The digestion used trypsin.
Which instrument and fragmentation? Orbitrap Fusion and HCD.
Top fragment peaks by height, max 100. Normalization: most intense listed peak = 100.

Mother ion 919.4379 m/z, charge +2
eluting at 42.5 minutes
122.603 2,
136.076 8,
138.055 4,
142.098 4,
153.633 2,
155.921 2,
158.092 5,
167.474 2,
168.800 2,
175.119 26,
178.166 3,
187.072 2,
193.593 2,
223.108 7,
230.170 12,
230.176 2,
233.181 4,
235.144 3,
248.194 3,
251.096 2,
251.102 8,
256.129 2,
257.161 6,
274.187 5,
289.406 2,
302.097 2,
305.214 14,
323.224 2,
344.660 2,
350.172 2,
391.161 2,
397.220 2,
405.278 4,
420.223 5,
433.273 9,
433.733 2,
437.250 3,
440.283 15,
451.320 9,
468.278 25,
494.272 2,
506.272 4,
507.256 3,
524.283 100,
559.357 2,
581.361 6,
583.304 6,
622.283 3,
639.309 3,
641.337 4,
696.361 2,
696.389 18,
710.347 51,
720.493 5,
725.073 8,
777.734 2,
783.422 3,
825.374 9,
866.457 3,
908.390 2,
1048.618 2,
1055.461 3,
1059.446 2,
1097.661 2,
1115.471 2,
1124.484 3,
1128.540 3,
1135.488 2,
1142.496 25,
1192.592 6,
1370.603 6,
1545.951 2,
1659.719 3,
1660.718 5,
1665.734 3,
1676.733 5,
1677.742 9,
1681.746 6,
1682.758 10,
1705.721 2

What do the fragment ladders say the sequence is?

Since the precursor at m/z 919.4379 has charge 2+, its neutral mass is 1836.861 Da.

The y ions, taken from the C-terminus, build up from water plus a proton (19.018):
y1 175.119: +156.101 = R
y2 274.187: +99.068 = V
y3 437.250: +163.063 = Y
y4 524.283: +87.033 = S
y5 639.309: +115.026 = D
y6 710.347: +71.038 = A
y7 825.374: +115.027 = D
y9 1055.461: +230.087 = a gap that may be E + T (this step gives no order)
y10 1142.496: +87.035 = S
y12 1370.603: +228.107 = a gap that may be D + L/I, or E + V, or M + P (this step gives no order)
Subtracting the last y ion from MH+: 467.27 = Y with the terminal +304.21

b series, N-terminal end first, starting from the mass of a proton (1.007):
b1 468.278: +467.271 = Y with the terminal +304.21
b2 581.361: +113.083 = L/I
b3 696.389: +115.028 = D
b4 783.422: +87.033 = S
b ion 1128.540: +345.118 = an unread stretch

What the steps support is (tmtpro)-YLDS<gap 230.087>DADSYVR; they leave the rest open. L = Leu or Ile.

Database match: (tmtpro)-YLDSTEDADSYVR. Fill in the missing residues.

Gap 230.087 -> TE (230.090)
The whole peptide comes to 1836.870 Da, against 1836.861 measured.

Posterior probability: 0.99
Ion assignments:
524.283: y4
710.347: y6
175.119: y1
1142.496: y10
468.278: b1
696.389: b3
440.283: a1
305.214: intact tag
825.374: y7
136.076: Imm-Y
251.102: int SY
223.108: int SY-CO
581.361: b2
1370.603: y12
257.161: y2-NH3
158.092: y1-NH3
420.223: y3-NH3
274.187: y2
506.272: y4-H2O
866.457: b5-H2O
783.422: b4
1128.540: b7
1124.484: y10-H2O
507.256: y4-NH3
639.309: y5
622.283: y5-NH3
1055.461: y9
437.250: y3
187.072: int DA
350.172: int SYV
302.097: int DAD